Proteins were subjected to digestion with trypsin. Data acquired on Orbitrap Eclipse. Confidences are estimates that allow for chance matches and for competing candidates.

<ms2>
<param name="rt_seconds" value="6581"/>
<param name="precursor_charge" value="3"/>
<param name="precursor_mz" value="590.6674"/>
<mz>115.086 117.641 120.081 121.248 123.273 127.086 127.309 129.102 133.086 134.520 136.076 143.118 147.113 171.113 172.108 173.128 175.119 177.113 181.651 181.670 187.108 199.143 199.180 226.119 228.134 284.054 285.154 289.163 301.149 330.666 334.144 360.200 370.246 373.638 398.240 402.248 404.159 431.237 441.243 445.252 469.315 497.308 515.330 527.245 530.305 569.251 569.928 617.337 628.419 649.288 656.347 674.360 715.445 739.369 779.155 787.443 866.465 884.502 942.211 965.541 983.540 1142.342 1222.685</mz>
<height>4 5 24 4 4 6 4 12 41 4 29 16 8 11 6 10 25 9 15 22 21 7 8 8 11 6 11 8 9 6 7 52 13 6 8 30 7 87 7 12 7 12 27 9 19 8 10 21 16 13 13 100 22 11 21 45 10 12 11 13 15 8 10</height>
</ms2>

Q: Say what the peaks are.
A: [(175.119, "y1 +R"), (360.200, "y4 +GAG"), (431.237, "y5 +A"), (530.305, "y6 +V"), (617.337, "y7 +S"), (674.360, "y8 +G"), (787.443, "y9 +L"), (171.113, "b2 +GL"), (228.134, "b3 +G"), (285.154, "b4 +G"), (398.240, "b5 +L"), (497.308, "b6 +V"), (656.347, "y8-H2O"), (866.465, "b11-H2O"), (965.541, "b12-H2O"), (1222.685, "b15-H2O"), (143.118, "a2"), (370.246, "a5"), (469.315, "a6"), (187.108, "int VS"), (301.149, "int SGVG")]

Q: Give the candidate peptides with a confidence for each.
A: GLGGLVSGVGSVLGSVAGAGR (very strong)

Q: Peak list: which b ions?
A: b2, b3, b4, b5 and b6.

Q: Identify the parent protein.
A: Putative diacyglycerol O-acyltransferase Rv3480c (Rv3480c, P9WKA7), residues 209 to 229.

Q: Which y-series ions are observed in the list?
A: y1, y4, y5, y6, y7, y8 and y9.

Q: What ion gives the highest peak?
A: At m/z 674.360 the ion is y8, which denotes the last 8 residues (GSVAGAGR), charge 1+.